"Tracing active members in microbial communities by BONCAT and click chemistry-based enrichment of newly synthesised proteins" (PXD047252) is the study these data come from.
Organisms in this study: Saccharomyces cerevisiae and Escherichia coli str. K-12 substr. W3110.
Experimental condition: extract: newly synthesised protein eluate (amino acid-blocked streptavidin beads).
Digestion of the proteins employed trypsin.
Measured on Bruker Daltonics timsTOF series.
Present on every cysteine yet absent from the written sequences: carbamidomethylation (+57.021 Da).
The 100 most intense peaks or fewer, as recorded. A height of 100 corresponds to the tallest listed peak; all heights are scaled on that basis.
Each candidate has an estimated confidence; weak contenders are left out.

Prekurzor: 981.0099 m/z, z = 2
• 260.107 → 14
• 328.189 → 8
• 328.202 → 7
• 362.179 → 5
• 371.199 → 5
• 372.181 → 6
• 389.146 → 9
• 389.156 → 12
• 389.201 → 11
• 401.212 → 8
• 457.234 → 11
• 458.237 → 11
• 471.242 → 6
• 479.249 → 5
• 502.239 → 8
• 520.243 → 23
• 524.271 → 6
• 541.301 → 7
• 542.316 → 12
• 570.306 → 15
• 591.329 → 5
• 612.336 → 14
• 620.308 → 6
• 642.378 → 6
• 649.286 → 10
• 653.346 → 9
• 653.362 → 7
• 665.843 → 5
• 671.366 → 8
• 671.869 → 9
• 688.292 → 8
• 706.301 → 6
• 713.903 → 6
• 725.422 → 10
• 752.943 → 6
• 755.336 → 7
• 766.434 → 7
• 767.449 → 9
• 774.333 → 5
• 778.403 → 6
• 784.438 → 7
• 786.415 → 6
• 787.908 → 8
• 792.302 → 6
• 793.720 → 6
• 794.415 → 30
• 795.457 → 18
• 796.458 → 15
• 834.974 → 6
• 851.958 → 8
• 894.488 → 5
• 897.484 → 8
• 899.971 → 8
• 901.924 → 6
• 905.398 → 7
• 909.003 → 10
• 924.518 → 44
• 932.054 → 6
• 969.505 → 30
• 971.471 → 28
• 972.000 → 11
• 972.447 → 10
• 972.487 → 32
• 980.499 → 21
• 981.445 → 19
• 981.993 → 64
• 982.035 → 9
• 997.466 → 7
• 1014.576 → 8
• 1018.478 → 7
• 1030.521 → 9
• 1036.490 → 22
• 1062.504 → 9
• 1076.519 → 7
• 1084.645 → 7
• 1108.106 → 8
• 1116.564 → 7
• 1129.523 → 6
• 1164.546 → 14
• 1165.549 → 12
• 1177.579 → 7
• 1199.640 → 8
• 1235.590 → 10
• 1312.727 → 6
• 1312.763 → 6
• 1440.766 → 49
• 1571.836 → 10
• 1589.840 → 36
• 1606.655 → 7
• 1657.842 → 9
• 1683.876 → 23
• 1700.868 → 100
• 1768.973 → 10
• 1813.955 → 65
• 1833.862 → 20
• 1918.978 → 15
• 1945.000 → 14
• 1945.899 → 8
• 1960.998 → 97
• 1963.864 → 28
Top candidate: VLDELTLTKADLEMQIE
Estimated confidence: 99%
Mods: none; Calculated monoisotopic mass: 1960.0075 Da; Protein match: Keratin, type I cytoskeletal 10 (KRT10, P13645); Order not shown by the fragments: V1-D3, K9-A10
What each peak is:
| m/z | ion |
|---|---|
| 1700.868 | b15+ |
| 1960.998 | prec+ |
| 1813.955 | b16+ |
| 972.487 | prec-NH3++ |
| 520.243 | y4+ |
| 1683.876 | b15-NH3+ |
| 570.306 | b5+ |
| 542.316 | a5+ |
| 457.234 | b4+ |
| 972.000 | prec-H2O++ |
| 389.201 | y3+ |
| 649.286 | y5+ |
| 389.146 | internal-EMQ |
| 653.346 | b6-H2O+ |
| 328.189 | b3+ |
| 1199.640 | b11+ |
| 502.239 | y4-H2O+ |
| 671.366 | b6+ |
| 784.438 | b7+ |
| 1084.645 | b10+ |
| 1177.579 | y10+ |
| 766.434 | b7-H2O+ |
| 1076.519 | y9+ |
| 471.242 | internal-LDEL |
| 1312.727 | b12+ |
| 778.403 | b14-NH3++ |
| 372.181 | y3-NH3+ |
| 591.329 | b11-H2O++ |
| 371.199 | y3-H2O+ |